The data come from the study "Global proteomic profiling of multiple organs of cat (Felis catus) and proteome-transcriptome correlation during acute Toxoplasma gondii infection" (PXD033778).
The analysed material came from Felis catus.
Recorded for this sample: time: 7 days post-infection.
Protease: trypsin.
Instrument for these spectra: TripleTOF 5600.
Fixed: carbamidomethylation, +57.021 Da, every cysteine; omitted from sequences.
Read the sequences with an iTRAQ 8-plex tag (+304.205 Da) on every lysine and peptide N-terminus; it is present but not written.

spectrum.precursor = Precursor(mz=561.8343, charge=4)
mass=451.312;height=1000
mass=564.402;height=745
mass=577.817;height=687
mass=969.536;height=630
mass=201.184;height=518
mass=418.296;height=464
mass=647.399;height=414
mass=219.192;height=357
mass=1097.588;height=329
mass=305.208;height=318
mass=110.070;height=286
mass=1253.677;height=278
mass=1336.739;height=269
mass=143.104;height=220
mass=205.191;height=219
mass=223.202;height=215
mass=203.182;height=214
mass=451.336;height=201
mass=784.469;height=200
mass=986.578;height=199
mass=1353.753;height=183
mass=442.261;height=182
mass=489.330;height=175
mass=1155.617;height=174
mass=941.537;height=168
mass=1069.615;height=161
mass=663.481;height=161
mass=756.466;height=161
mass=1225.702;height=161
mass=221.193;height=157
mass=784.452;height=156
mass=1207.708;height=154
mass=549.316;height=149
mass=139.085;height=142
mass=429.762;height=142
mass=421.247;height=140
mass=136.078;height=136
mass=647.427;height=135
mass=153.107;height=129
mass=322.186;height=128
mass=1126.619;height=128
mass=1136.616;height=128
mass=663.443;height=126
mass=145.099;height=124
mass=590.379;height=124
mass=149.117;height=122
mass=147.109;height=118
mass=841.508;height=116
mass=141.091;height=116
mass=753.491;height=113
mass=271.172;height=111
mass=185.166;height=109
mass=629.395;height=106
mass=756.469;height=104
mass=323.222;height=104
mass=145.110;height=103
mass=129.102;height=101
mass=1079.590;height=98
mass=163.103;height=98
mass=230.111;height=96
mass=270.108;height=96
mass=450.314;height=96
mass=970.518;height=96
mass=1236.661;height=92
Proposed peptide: IATGHGQQGVTQVVLK
How sure: high, 99%
Modified residues: only the fixed ones | Molecular formula: C85[13C]14H170N28[15N]2O28 | Calculated monoisotopic mass: 2243.3211 Da | Bond coverage: 13 of 15 | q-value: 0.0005 | Protein: Fibronectin type-III domain-containing protein (HCFC1, A0ABI7VWJ8) | Protein positions: 821-836 | Organism: Felis catus | Precursor neutral mass: 2243.308 Da | Order not shown by the fragments: T11-V13
Annotated peaks: y(1) +K (451.312), y(2) +L (564.402), y(3) +V (663.481), b(1) +I (418.296), b(2) +A (489.330), b(3) +T (590.379), b(4) +G (647.399), b(5) +H (784.469), b(6)++ +G (421.247), b(7) +Q (969.536), b(8) +Q (1097.588), b(9)++ +G (577.817), b(10) +V (1253.677), b(4)-H2O (629.395), b(8)-H2O (1079.590), b(9)-H2O (1136.616), b(10)-NH3 (1236.661), b(11)-H2O (1336.739), a(5) (756.466), a(7) (941.537), internal TQ (230.111), H immonium (110.070)